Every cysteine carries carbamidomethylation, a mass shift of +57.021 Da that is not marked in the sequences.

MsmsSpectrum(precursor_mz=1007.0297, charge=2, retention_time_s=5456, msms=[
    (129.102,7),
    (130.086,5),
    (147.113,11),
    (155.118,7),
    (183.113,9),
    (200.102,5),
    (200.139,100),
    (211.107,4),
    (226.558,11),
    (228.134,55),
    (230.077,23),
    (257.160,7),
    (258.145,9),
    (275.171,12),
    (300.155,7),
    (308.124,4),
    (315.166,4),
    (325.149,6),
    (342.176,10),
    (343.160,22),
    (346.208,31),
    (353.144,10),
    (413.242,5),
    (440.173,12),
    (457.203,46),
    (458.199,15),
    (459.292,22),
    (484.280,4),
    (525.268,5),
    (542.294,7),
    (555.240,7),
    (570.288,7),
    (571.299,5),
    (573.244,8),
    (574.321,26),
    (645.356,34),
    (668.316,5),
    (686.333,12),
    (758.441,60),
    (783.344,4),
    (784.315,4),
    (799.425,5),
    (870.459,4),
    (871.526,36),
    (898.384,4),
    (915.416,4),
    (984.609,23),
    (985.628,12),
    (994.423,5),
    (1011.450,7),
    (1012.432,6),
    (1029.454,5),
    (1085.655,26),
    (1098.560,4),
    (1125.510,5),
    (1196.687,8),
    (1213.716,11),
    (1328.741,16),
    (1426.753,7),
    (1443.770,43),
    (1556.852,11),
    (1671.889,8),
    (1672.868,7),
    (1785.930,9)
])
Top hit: NINDIDDQTLILADIAQK
Confidence in the match: 0.99
Other candidates: nothing close
Formula: C86H145N23O32 | Precursor mass error: +1.1 ppm | Matched intensity: 81% | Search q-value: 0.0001 | From protein: ClpP class periplasmic serine protease (Ferpe_1168, H9UCM2) | Location: 172-189
Matched peaks: a2 (200.14); y7 (758.44); b2 (228.13); b4 (457.20); y13 (1443.77); y8 (871.53); y6 (645.36); y3 (346.21); y5 (574.32); y10 (1085.66); internal ND (230.08); y9 (984.61); y4 (459.29); internal IND (343.16); y12 (1328.74); b4-NH3 (440.17); y2 (275.17); y14 (1556.85); y1 (147.11); y11 (1213.72); b3 (342.18); y2-NH3 (258.15); y16 (1785.93); y15 (1671.89); y11-NH3 (1196.69); y1-H2O (129.10); internal LAD (300.16); y13-NH3 (1426.75); b5 (570.29); a5 (542.29); y2-H2O (257.16); b3-NH3 (325.15); internal ILAD (413.24); b10-NH3 (1125.51); b9 (1029.45); internal AQ (200.10); y1-NH3 (130.09); b2-NH3 (211.11)

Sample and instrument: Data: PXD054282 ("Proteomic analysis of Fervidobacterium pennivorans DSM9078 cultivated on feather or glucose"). The sample is from Fervidobacterium pennivorans DSM 9078. Experimental condition: strain: DSM 9078; genome: CP003260. Peptides were produced with trypsin as the protease. The instrument used was Orbitrap Exploris 480.